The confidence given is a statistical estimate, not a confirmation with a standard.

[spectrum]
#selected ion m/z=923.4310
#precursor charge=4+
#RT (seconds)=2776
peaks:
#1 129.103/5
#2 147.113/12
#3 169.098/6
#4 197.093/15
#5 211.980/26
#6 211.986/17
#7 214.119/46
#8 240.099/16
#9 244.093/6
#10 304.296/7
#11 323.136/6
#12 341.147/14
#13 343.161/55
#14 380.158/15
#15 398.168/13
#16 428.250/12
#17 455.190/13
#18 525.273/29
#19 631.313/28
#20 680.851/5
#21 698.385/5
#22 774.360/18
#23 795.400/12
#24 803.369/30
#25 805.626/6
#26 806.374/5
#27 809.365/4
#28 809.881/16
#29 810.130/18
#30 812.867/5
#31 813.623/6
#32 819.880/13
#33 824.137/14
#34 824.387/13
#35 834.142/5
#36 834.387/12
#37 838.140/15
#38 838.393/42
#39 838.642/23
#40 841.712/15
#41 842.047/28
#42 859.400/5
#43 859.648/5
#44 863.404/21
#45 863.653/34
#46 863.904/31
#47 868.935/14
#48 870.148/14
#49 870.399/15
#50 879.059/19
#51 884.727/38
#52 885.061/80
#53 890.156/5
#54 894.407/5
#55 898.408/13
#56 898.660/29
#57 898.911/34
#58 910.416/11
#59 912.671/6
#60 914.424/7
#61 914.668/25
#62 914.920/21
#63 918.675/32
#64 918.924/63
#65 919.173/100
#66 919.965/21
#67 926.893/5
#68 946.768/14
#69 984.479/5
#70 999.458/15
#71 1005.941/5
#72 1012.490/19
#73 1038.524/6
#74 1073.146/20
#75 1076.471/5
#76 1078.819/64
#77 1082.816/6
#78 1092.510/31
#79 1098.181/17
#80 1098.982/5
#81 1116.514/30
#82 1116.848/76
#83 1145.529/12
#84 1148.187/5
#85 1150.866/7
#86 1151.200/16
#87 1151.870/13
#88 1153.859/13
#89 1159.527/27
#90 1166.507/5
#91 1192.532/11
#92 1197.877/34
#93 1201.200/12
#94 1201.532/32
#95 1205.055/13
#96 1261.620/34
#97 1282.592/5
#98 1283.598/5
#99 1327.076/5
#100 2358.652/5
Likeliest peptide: [Acetyl]-IEGNVNEIKEDSHC[Carbamidomethyl]GETFTQVPDDRLNFQEK
Probability: 90%
Mods: acetylation on the N-terminus and carbamidomethylation on C14
Elemental formula: C156H240N44O58S
Calculated monoisotopic mass: 3689.6904 Da
Explained intensity: 37%
Source protein: Zinc finger protein 763 (ZNF763, Q0D2J5)
Residues: 67-97
Organism: Homo sapiens
Neutral mass: 3689.695 Da
Residues the ladder does not order: I1-G3, N4-K9, G15-T17, T19-Q20, P22-D23, D24-E30
Ions assigned:
919.173  precursor-NH3⁴⁺
885.061  y(22)³⁺ M+1
918.924  precursor-H2O⁴⁺
343.161  int. VNE
838.393  y(28)⁴⁺ M+1
884.727  y(22)³⁺
1261.620  y(10)
1092.510  y(18)²⁺
803.369  y(20)³⁺
525.273  y(8)²⁺
842.047  y(21)³⁺ M+1
631.313  y(10)²⁺
838.642  y(28)⁴⁺ M+2
1012.490  y(17)²⁺
774.360  y(19)³⁺
838.140  y(28)⁴⁺
841.712  y(21)³⁺
868.935  y(14)²⁺
795.400  y(13)²⁺
147.113  y(1)
129.103  y(1)-H2O
680.851  y(11)²⁺

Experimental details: The sample is from Homo sapiens. Sample conditions: strain: U2OS; material: cells; method: Q Exactive HF; fraction: F2. Acquired with HCD fragmentation.